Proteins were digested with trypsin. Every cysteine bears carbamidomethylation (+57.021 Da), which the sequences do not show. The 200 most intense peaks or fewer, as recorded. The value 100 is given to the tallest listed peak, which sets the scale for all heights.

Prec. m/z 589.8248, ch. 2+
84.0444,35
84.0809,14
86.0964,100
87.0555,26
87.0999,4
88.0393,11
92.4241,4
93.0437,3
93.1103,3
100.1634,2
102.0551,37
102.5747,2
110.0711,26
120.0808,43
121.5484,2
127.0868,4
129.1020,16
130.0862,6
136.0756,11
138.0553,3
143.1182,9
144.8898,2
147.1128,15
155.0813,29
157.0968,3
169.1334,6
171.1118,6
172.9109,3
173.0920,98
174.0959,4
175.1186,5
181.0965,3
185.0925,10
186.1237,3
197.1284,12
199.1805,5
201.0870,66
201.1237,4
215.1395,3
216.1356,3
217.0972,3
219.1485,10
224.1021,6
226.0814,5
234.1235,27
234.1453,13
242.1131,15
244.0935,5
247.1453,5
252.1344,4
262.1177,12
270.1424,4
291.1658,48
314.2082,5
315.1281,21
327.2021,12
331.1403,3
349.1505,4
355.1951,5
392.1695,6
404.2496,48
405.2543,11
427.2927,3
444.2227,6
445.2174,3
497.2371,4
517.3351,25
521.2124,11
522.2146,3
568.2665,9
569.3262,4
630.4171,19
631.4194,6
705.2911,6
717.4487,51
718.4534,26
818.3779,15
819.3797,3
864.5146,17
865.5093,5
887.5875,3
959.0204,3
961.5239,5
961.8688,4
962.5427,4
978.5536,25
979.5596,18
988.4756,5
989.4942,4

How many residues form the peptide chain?
The peptide is 11 residues long.

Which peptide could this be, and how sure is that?
AENFSLILGSK
Certainty: confident
Other candidates: none

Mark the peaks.
147.1128 is y1, 234.1453 is y2, 291.1658 is y3, 404.2496 is y4, 517.3351 is y5, 630.4171 is y6, 717.4487 is y7, 864.5146 is y8, 978.5536 is y9, 201.0870 is b2, 315.1281 is b3, 129.1020 is y1-H2O, 130.0862 is y1-NH3, 216.1356 is y2-H2O, 961.5239 is y9-NH3, 173.0920 is a2, 143.1182 is int. LG-CO, 171.1118 is int. LG, 201.1237 is int. SL, 226.0814 is int. EN-H2O, 234.1235 is int. NF-CO, 244.0935 is int. EN, 262.1177 is int. NF, 314.2082 is int. SLI, 331.1403 is int. NFS-H2O, 349.1505 is int. NFS, 427.2927 is int. SLIL, 84.0444 is immonium E-H2O, 84.0809 is immonium K-NH3, 86.0964 is immonium L/I, 87.0555 is immonium N, 102.0551 is immonium E, 120.0808 is immonium F, 87.0999 is immonium L/I+i, 174.0959 is a2+i, 405.2543 is y4+i, 631.4194 is y6+i, 718.4534 is y7+i, 865.5093 is y8+i, 962.5427 is y9-NH3+i, 979.5596 is y9+i

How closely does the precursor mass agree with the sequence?
Using the theoretical m/z of 589.8244, one obtains an error of +0.6 ppm.

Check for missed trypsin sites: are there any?
No site was missed.

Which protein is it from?
Trigger factor (tig, Q9ZL49, Helicobacter pylori), residues 186 to 196.

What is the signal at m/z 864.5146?
m/z 864.5146 is y8: the last 8 residues (FSLILGSK), charge 1+.